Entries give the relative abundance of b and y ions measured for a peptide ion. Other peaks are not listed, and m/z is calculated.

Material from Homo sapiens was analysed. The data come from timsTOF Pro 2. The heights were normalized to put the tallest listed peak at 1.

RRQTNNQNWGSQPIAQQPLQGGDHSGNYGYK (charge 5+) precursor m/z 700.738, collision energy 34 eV
449.7337 / 0.28 [b_7++]
463.2118 / 0.26 [y_8++]
506.7552 / 0.21 [b_8++]
530.2609 / 0.35 [y_4]
542.3157 / 0.36 [b_4]
599.7949 / 0.26 [b_9++]
628.3056 / 0.22 [b_10++]
641.7760 / 0.35 [y_12++]
671.8216 / 0.28 [b_11++]
698.3180 / 0.40 [y_13++]
701.3253 / 0.18 [y_6]
735.8509 / 1.00 [b_12++]
746.8444 / 0.25 [y_14++]
784.3773 / 0.27 [b_13++]
788.3574 / 0.20 [y_7]
810.8737 / 0.30 [y_15++]
840.9193 / 0.30 [b_14++]
874.9030 / 0.31 [y_16++]
876.4379 / 0.30 [b_15++]
898.4602 / 0.32 [b_7]
910.4216 / 0.24 [y_17++]
925.4163 / 0.24 [y_8]
940.4672 / 0.10 [b_16++]
966.9636 / 0.24 [y_18++]
1004.4965 / 0.22 [b_17++]
1012.5031 / 0.09 [b_8]
1015.4899 / 0.20 [y_19++]
1040.4432 / 0.19 [y_9]
1109.5648 / 0.03 [b_19++]
1154.4861 / 0.14 [y_11]
1282.5447 / 0.20 [y_12]
1492.6815 / 0.14 [y_14]

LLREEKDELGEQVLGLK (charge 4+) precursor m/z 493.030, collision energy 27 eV
260.1969 / 0.42 [y_2]
317.2183 / 0.50 [y_3]
430.3024 / 1.00 [y_4]
442.7455 / 0.64 [b_7++]
507.2667 / 0.27 [b_8++]
529.3708 / 0.78 [y_5]
592.3195 / 0.81 [b_10++]
600.8271 / 0.70 [y_11++]
656.8408 / 0.90 [b_11++]
657.4294 / 0.53 [y_6]
720.8701 / 0.72 [b_12++]
729.3959 / 0.65 [y_13++]
769.4567 / 0.42 [b_6]
770.4043 / 0.50 [b_13++]
786.4720 / 0.54 [y_7]
884.4836 / 0.47 [b_7]
1013.5262 / 0.06 [b_8]

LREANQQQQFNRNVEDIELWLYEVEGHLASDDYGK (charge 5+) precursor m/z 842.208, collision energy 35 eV
367.1976 / 0.32 [y_3]
470.2722 / 0.47 [b_4]
482.2245 / 0.12 [y_4]
484.7491 / 0.52 [b_8++]
531.7462 / 0.72 [y_10++]
548.7783 / 0.50 [b_9++]
584.3151 / 0.13 [b_5]
596.2675 / 0.60 [y_11++]
622.3126 / 0.37 [b_10++]
645.8017 / 0.40 [y_12++]
684.2835 / 0.06 [y_6]
710.3230 / 0.57 [y_13++]
755.3206 / 0.30 [y_7]
757.3846 / 0.27 [b_12++]
791.8546 / 0.58 [y_14++]
814.4060 / 0.69 [b_13++]
840.4323 / 0.85 [b_7]
848.3967 / 0.45 [y_15++]
863.9402 / 0.54 [b_14++]
868.4047 / 0.53 [y_8]
928.4615 / 0.68 [b_15++]
941.4363 / 1.00 [y_16++]
968.4908 / 0.15 [b_8]
985.9750 / 0.35 [b_16++]
997.9783 / 0.40 [y_17++]
1005.4636 / 0.55 [y_9]
1042.5171 / 0.32 [b_17++]
1062.4851 / 0.32 [y_10]
1062.4996 / 0.43 [y_18++]
1096.5494 / 0.67 [b_9]
1107.0383 / 0.98 [b_18++]
1163.5803 / 0.95 [b_19++]
1191.5277 / 0.23 [y_11]
1243.6178 / 0.18 [b_10]
1256.6200 / 0.57 [b_20++]
1290.5961 / 0.11 [y_12]
1313.1621 / 0.70 [b_21++]

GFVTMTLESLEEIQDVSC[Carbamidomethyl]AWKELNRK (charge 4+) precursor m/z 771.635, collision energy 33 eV
304.1656 / 1.00 [b_3]
405.2133 / 0.84 [b_4]
536.2537 / 0.34 [b_5]
646.3324 / 0.99 [y_10++]
817.4094 / 0.39 [y_13++]
873.9514 / 0.39 [y_14++]
879.4280 / 0.37 [b_8]
1167.5734 / 0.70 [y_19++]
1274.6393 / 0.58 [y_21++]

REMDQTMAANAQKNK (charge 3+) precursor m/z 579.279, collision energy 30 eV
381.1660 / 1.00 [b_6++]
517.3093 / 0.81 [y_4]
610.2634 / 0.57 [b_11++]
702.3893 / 0.75 [y_6]
738.3401 / 0.55 [b_13++]
761.3246 / 0.95 [b_6]
773.4265 / 0.89 [y_7]
844.4636 / 0.61 [y_8]
892.3652 / 0.90 [b_7]
963.4023 / 0.79 [b_8]
975.5040 / 0.52 [y_9]
1034.4393 / 0.51 [b_9]

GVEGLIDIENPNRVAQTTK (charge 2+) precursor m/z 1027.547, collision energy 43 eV
456.2453 / 0.93 [b_5]
548.3038 / 0.60 [y_5]
569.3293 / 0.80 [b_6]
684.3563 / 1.00 [b_7]
797.4404 / 0.92 [b_8]
926.4829 / 0.79 [b_9]
1014.5691 / 0.77 [y_9]
1128.6119 / 0.69 [y_10]
1257.6545 / 0.72 [y_11]

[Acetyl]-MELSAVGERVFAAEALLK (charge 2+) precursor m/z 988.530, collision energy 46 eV
373.2809 / 0.56 [y_3]
416.1850 / 0.44 [b_3]
444.3181 / 0.71 [y_4]
503.2170 / 0.79 [b_4]
573.3607 / 0.88 [y_5]
574.2542 / 0.79 [b_5]
673.3225 / 0.56 [b_6]
1303.7368 / 0.79 [y_12]
1403.6987 / 1.00 [b_13]
1603.7784 / 0.41 [b_15]

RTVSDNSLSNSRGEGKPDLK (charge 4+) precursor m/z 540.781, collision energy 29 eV
236.6419 / 0.06 [y_4++]
258.1561 / 0.07 [b_2]
260.1969 / 0.15 [y_2]
300.6894 / 0.05 [y_5++]
329.2001 / 0.15 [y_6++]
357.2245 / 0.22 [b_3]
375.2238 / 0.04 [y_3]
380.6828 / 0.25 [b_7++]
444.2565 / 0.06 [b_4]
472.2766 / 0.08 [y_4]
480.7409 / 0.06 [b_9++]
500.2827 / 0.02 [y_9++]
543.7988 / 0.04 [y_10++]
559.2834 / 0.29 [b_5]
581.2784 / 0.07 [b_11++]
600.3715 / 0.03 [y_5]
600.8202 / 0.17 [y_11++]
644.3362 / 1.00 [y_12++]
657.3930 / 0.05 [y_6]
659.3289 / 0.07 [b_12++]
673.3264 / 0.35 [b_6]
687.8397 / 0.03 [b_13++]
700.8782 / 0.28 [y_13++]
744.3943 / 0.05 [y_14++]
752.3610 / 0.06 [b_14++]
760.3584 / 0.31 [b_7]
780.8717 / 0.01 [b_15++]
801.4157 / 0.10 [y_15++]
843.4570 / 0.04 [y_8]
844.9192 / 0.06 [b_16++]
858.9292 / 0.05 [y_16++]
873.4424 / 0.08 [b_8]
893.4456 / 0.05 [b_17++]
902.4452 / 0.05 [y_17++]
999.5582 / 0.01 [y_9]
1002.5032 / 0.04 [y_19++]

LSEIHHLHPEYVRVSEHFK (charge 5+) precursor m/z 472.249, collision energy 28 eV
294.1812 / 0.84 [y_2]
431.2401 / 0.86 [y_3]
501.2800 / 1.00 [y_8++]
582.8116 / 0.86 [y_9++]
647.3148 / 0.53 [y_5]
647.3329 / 0.89 [y_10++]
695.8593 / 0.43 [y_11++]
717.3679 / 0.83 [b_6]
728.3726 / 0.63 [b_12++]
746.3832 / 0.97 [y_6]
764.3888 / 0.98 [y_12++]
806.4232 / 0.40 [b_13++]
820.9308 / 0.72 [y_13++]
830.4519 / 0.41 [b_7]
889.4603 / 0.77 [y_14++]
902.4843 / 0.09 [y_7]
1001.5527 / 0.89 [y_8]
1390.7114 / 0.35 [y_11]